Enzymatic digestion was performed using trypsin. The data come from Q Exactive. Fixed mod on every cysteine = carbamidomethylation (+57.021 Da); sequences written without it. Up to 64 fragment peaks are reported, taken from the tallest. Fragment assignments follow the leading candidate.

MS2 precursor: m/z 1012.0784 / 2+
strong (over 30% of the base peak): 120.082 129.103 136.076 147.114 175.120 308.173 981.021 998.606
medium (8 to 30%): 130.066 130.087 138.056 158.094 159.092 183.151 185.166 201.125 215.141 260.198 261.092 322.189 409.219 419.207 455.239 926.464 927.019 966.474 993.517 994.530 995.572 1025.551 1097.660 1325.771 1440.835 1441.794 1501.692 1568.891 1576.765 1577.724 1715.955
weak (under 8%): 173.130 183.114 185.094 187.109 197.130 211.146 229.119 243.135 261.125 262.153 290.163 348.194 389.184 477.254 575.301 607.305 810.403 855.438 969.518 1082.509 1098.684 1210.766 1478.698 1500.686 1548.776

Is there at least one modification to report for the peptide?
Negative.

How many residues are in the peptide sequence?
19 residues.

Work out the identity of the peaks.
y(10): 998.606
Imm-F: 120.082
y(1): 175.120
b(3): 308.173
b(9): 1025.551
y(15): 1568.891
y(11): 1097.660
y(17)^2+: 927.019
b(4): 455.239
y(13): 1325.771
b(8): 926.464
y(16): 1715.955
y(1)-NH3: 158.094
b(3)-H2O: 290.163
y(12): 1210.766
y(2): 262.153

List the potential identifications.
GIHFKDDLVPTGVVAVISR
Conf.: 99%

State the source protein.
Indole-3-acetaldehyde oxidase (AAO2, Q7G192), residues 600 to 618 (shared; other genes: 4).

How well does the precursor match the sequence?
Calculation gives m/z 1012.0704, hence an error of +7.9 ppm.

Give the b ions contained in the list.
b3, b4, b8 and b9.

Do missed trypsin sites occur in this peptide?
Total missed: 1 (after K5).